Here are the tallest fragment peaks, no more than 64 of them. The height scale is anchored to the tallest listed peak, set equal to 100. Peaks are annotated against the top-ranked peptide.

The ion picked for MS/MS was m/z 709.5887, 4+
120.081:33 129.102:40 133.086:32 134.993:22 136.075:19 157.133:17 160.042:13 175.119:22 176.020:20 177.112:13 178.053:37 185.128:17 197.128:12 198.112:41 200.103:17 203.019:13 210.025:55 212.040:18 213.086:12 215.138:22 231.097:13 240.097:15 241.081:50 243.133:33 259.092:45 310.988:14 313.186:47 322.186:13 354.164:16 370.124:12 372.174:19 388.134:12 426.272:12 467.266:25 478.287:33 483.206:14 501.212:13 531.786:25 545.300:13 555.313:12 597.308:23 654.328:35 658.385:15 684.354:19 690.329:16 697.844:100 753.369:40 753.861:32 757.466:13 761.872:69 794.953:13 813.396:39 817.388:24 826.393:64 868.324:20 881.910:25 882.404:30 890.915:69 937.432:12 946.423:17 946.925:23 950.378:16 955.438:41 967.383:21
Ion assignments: 175.119 (y1 +R); 322.186 (y2 +F); 478.287 (y3 +R); 467.266 (y7²⁺); 531.786 (y8²⁺ +E); 597.308 (y9²⁺ +M); 654.328 (y10²⁺ +N); 697.844 (y11²⁺ +S); 761.872 (y12²⁺ +Q); 826.393 (y13²⁺ +E); 890.915 (y14²⁺ +E); 955.438 (y15²⁺ +E); 185.128 (b2 +IA); 313.186 (b3 +Q); 426.272 (b4 +L); 555.313 (b5 +E); 684.354 (b6 +E); 813.396 (b7 +E); 690.329 (y5-NH3); 817.388 (y13-H2O²⁺); 881.910 (y14-H2O²⁺); 882.404 (y14-NH3²⁺); 946.423 (y15-H2O²⁺); 946.925 (y15-NH3²⁺); 157.133 (a2); 200.103 (internal AQ); 215.138 (internal LE-CO); 231.097 (internal EE-CO); 241.081 (internal EE-H2O); 243.133 (internal LE); 259.092 (internal EE); 354.164 (internal LEE-H2O); 370.124 (internal EEE-H2O); 372.174 (internal LEE); 388.134 (internal EEE); 120.081 (F immonium)
Proposed sequence: IAQLEEELEEEQSNMELLNDRFR (confidence 99%)
PTMs: none
Intensity explained: 64%
Source protein: Myosin-10 (Myh10, Q61879)
Position in protein: 1738-1760
Precursor neutral mass: 2834.326 Da
Residues the ladder does not order: I1-A2, L17-D20

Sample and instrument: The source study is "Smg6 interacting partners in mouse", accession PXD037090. The specimen is from Mus musculus. The sample: material: testis lysate; treatment: immunoprecipitation with anti-SMG7. The enzyme used for digestion was trypsin. Fragmentation by HCD; spectra measured on LTQ Orbitrap Elite.